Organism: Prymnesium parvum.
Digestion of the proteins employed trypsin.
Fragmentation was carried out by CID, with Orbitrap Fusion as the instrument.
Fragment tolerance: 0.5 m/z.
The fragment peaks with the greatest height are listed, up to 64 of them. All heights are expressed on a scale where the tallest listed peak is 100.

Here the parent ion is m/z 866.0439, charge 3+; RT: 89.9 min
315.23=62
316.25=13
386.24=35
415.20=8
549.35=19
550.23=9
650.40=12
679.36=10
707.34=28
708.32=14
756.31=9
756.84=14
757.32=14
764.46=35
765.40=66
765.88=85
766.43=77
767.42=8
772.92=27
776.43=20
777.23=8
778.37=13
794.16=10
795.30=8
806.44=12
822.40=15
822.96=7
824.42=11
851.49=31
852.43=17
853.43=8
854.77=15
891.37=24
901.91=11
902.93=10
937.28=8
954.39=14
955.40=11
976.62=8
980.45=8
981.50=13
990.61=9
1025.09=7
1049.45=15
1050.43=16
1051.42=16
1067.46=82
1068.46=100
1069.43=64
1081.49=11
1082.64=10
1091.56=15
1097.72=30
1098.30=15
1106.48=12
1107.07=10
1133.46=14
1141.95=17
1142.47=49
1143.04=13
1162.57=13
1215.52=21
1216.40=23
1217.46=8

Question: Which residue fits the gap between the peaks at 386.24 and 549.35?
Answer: A gap of 163.11 fits tyrosine (Y), residue mass 163.06.

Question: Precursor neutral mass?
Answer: 2595.110 Da, found by subtracting 1.00728 from the m/z and multiplying the difference by 3.

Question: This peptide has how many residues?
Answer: Peptide length = 24 residues.

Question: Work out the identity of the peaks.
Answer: 315.23 [y3 +PAK]; 386.24 [y4 +A]; 549.35 [y5 +Y]; 650.40 [y6 +T]; 707.34 [y7 +G]; 764.46 [y8 +G]; 851.49 [y9 +S]; 980.45 [y10 +E]; 1081.49 [y11 +T]; 765.40 [y15^2]; 822.40 [y16^2 +I]; 901.91 [y17^2 +C(+57.02)]; 954.39 [b8]; 1067.46 [b9 +I]; 776.43 [b7-18]; 1049.45 [b9-18]; 1050.43 [b9-17]; 550.23 [y5+i]; 708.32 [y7+i]; 777.23 [b7-18+i]; 852.43 [y9+i]; 955.40 [b8+i]

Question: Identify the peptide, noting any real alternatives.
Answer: {"GTDVC(+57.02)NFC(+57.02)IPSTYTESGGTYAPAK": "99%"}

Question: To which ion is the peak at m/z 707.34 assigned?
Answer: The ion y7 gives the peak at m/z 707.34; it corresponds to the last 7 residues (GTYAPAK), charge 1+.